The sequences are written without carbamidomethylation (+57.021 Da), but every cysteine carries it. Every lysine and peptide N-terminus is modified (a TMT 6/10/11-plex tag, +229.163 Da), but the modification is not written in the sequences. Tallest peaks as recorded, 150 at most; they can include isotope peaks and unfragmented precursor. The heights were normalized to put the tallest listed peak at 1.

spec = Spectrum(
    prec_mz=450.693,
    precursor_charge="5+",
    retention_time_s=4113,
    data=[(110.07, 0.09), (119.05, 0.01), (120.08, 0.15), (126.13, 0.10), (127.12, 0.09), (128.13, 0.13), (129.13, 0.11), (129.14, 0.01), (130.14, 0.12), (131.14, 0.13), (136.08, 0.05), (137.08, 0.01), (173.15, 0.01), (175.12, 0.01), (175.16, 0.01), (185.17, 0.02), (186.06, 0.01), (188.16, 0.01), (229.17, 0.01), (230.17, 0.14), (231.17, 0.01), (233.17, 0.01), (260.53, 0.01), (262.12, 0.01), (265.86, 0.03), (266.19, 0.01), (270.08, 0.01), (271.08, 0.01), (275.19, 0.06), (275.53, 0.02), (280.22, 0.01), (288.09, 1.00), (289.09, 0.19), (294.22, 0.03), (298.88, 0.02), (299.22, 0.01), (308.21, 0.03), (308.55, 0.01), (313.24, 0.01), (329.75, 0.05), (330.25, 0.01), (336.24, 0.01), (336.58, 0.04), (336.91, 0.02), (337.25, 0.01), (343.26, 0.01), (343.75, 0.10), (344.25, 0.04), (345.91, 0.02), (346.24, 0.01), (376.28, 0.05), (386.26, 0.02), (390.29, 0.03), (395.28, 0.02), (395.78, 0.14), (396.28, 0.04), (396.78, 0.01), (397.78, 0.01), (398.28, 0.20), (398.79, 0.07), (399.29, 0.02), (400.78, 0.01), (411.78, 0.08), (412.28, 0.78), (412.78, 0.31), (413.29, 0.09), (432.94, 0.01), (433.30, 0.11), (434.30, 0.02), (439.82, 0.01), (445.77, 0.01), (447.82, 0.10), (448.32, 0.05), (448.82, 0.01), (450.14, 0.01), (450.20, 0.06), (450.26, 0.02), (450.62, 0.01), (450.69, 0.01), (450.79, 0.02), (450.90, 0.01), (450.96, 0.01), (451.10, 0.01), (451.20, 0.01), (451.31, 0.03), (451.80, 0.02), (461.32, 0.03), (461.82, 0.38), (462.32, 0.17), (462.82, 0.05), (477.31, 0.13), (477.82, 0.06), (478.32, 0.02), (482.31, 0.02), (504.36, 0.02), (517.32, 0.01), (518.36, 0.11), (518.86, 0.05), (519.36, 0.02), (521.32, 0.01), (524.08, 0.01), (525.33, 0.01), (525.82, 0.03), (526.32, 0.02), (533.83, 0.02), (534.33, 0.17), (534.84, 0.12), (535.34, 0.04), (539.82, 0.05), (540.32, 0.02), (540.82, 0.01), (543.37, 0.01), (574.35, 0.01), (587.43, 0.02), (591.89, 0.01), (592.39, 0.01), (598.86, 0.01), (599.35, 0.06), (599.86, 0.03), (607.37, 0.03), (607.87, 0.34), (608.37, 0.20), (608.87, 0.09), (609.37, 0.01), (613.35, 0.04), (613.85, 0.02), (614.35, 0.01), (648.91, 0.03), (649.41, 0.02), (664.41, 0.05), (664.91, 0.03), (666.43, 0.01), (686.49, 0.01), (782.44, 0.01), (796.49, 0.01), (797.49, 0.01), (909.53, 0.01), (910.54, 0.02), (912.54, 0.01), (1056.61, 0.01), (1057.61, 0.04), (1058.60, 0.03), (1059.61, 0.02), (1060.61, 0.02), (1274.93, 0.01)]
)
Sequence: KVHVIFNYKGK [almost certain, 99%]
Molecular formula: C96[13C]16H181N21[15N]4O22 | Bond coverage: 10 of 10 | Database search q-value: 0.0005 | Protein: Calreticulin (Calr, P14211) | Position in protein: 143-153 | Taxon: Mus musculus
Marked peaks:
b3^2	412.28
b4^2	461.82
y6^2	607.87
b3^2 M+1	412.78
y6^2 M+1	608.37
y5^2	534.33
b4^2 M+1	462.32
imm. F	120.08
tag ion	230.17
y3^2	395.78
y4^2	477.31
tag reporter	128.13
tag reporter	131.14
tag reporter	130.14
y5^2 M+1	534.84
y2	433.30
tag reporter	129.13
b5^2	518.36
tag reporter	126.13
b2^2	343.75
tag reporter	127.12
y6^2 M+2	608.87
b3^2 M+2	413.29
imm. H	110.07
y4^2 M+1	477.82
y6-NH3^2	599.35
b3^3	275.19
imm. Y	136.08
b4^2 M+2	462.82
b5^2 M+1	518.86
y7^2	664.41
y1	376.28
y5^2 M+2	535.34
b2^2 M+1	344.25
y3^2 M+1	396.28
y6-NH3^2 M+1	599.86
b7^2	648.91
b1^2	294.22
y7^2 M+1	664.91
y5-NH3^2	525.82
b4^3	308.21
y2 M+1	434.30
b3^3 M+1	275.53
y4^2 M+2	478.32
b1	587.43
y5-NH3^2 M+1	526.32
b5^3	345.91
b5^2 M+2	519.36
b7^2 M+1	649.41
y6^2 M+3	609.37
tag ion M+1	231.17
int(FNYK)	782.44
b6^2	591.89
y3^2 M+2	396.78
p^5	450.69
b7^3	432.94
b6^2 M+1	592.39
b5^3 M+1	346.24
b2	686.49
b4^3 M+1	308.55
int(FN)	262.12
imm. Y M+1	137.08
tag reporter	129.14

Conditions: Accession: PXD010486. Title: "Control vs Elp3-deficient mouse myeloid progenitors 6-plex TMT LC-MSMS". The sample was prepared from Mus musculus. Sample details: material: bone marrow myeloid progenitor cells (Lineage- Sca1- Kit+); genotypes mixed: control (Elp3 floxed) and Elp3-deficient (Elp3 floxed vav-iCre), 3 each. Proteins were digested with trypsin. Acquisition was done on Q Exactive.